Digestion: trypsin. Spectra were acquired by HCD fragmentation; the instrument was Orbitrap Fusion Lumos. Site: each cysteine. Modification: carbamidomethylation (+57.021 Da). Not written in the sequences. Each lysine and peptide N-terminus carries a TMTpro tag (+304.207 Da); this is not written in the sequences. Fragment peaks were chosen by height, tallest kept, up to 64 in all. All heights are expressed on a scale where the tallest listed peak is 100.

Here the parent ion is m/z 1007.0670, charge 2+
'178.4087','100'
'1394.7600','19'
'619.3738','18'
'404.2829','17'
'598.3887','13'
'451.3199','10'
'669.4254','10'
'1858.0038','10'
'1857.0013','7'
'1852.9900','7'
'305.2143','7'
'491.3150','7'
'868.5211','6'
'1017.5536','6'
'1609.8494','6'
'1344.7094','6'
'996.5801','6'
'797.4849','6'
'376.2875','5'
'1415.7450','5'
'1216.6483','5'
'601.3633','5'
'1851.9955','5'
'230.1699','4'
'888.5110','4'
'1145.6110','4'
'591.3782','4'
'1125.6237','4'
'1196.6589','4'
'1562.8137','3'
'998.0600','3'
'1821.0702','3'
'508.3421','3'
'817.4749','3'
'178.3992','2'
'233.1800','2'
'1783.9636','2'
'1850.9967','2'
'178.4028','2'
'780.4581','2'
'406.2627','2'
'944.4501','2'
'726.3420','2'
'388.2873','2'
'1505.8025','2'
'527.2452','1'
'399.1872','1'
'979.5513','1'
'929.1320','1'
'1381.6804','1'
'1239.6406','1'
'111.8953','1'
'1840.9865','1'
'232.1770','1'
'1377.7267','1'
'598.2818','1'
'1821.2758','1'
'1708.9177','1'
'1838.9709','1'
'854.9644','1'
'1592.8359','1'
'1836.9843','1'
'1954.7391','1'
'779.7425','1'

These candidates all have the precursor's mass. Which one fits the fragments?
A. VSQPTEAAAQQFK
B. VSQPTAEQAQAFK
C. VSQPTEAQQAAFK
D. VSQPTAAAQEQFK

Answer: B
Ion types: b and y; matched: 13 for A, 21 for B, 17 for C and 13 for D.

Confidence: 0.99
Interpreted peaks: 305.2143: cleaved tag, 376.2875: a1+, 399.1872: internal PTAE, 404.2829: b1+, 451.3199: y1+, 491.3150: b2+, 527.2452: internal PTAEQ, 591.3782: a3+, 598.2818: internal PTAEQA, 598.3887: y2+, 601.3633: b3-H2O+, 619.3738: b3+, 669.4254: y3+, 780.4581: y4-NH3+, 797.4849: y4+, 817.4749: b5+, 868.5211: y5+, 888.5110: b6+, 979.5513: y6-NH3+, 996.5801: y6+, 998.0600: prec-H2O++, 1017.5536: b7+, 1125.6237: y7+, 1145.6110: b8+, 1196.6589: y8+, 1216.6483: b9+, 1344.7094: b10+, 1377.7267: y10-NH3+, 1394.7600: y10+, 1415.7450: b11+, 1505.8025: y11-NH3+, 1562.8137: b12+, 1592.8359: y12-NH3+, 1609.8494: y12+